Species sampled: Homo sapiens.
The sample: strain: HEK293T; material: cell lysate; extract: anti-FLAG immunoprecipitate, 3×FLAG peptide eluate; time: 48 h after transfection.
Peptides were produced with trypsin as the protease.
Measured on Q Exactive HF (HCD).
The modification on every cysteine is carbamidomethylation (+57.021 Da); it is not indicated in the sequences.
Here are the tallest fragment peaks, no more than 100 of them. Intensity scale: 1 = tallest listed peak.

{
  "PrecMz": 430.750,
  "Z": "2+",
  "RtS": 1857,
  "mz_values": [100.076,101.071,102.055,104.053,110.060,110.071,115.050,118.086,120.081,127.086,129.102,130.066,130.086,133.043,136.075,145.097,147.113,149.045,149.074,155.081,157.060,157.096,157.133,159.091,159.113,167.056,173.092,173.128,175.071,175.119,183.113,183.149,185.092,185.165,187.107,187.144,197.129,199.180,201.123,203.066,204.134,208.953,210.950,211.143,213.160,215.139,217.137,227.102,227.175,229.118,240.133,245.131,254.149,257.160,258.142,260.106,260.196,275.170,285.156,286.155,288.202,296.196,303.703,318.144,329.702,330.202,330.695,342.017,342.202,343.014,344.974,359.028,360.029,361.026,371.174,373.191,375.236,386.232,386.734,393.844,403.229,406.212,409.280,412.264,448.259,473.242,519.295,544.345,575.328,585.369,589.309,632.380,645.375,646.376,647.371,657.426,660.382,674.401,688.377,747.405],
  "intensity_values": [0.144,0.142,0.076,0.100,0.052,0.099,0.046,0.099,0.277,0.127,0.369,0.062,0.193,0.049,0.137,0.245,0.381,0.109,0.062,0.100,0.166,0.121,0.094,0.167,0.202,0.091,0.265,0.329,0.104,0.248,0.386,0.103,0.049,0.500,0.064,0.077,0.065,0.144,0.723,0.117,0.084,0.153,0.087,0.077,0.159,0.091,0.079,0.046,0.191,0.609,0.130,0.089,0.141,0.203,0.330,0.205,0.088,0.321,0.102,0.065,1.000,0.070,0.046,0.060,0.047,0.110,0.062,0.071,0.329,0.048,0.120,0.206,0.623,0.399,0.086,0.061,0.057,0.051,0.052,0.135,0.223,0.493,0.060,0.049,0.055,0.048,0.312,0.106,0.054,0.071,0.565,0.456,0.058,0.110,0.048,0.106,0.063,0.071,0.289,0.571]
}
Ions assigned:
ion	m/z
y1	147.113
y2	275.170
y3	406.212
y4	519.295
y5	632.380
y6	747.405
b2	229.118
b3	342.202
y1-H2O	129.102
y1-NH3	130.086
y2-H2O	257.160
y2-NH3	258.142
a2	201.123
LMQ internal	373.191
DLLM internal	473.242
imm(Q)	101.071
imm(M)	104.053
Rank 1: LDLLMQK
Confidence: confident, 99%
Close rivals: none
PTMs: none
Formula: C38H69N9O11S
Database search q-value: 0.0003
Source protein: ATP-dependent RNA helicase DDX24 (DDX24, Q9GZR7)
Taxon: Homo sapiens
Observed mass: 859.485 Da
Residues whose order the peaks leave open: none